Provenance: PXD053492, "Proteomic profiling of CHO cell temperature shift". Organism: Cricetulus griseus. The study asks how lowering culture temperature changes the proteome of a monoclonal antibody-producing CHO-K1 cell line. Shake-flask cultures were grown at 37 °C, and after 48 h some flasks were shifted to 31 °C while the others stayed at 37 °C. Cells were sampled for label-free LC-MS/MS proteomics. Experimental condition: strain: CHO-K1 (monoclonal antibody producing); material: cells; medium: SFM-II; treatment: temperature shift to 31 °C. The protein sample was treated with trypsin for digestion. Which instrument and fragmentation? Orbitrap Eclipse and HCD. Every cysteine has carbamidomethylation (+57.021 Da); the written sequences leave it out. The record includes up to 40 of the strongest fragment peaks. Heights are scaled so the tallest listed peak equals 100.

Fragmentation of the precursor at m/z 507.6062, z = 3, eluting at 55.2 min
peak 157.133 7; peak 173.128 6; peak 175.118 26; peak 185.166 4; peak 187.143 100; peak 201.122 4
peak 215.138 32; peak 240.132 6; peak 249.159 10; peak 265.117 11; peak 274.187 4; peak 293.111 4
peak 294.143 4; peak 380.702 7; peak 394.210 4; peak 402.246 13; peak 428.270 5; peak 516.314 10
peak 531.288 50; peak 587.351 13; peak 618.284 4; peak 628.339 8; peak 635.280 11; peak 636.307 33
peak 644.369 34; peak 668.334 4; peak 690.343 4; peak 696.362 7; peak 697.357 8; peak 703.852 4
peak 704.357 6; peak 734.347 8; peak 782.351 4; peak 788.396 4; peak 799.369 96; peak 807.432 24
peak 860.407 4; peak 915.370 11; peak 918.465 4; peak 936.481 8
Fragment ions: 531.29 = y4+ | 644.37 = y5+ | 175.12 = y1+ | 807.43 = y6+ | 402.25 = y3+ | 697.36 = b6-NH3+ | 936.48 = y7+ | 696.36 = b6-H2O+ | 240.13 = b2-NH3+ | 860.41 = b7-NH3+ | 274.19 = y2+ | 918.47 = y7-H2O+
Sequence: QKQSLEYLEQVR
Chance of being right: 99%
Also possible: none in contention
Modified residues: none
Intensity explained: 31%
Backbone bonds with an ion: 7 of 11
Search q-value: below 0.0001
Protein: Nucleolar GTP-binding protein 1 (Gtpbp4, G3GR93)
Species: Cricetulus griseus
Residues the ladder does not order: Q1-L5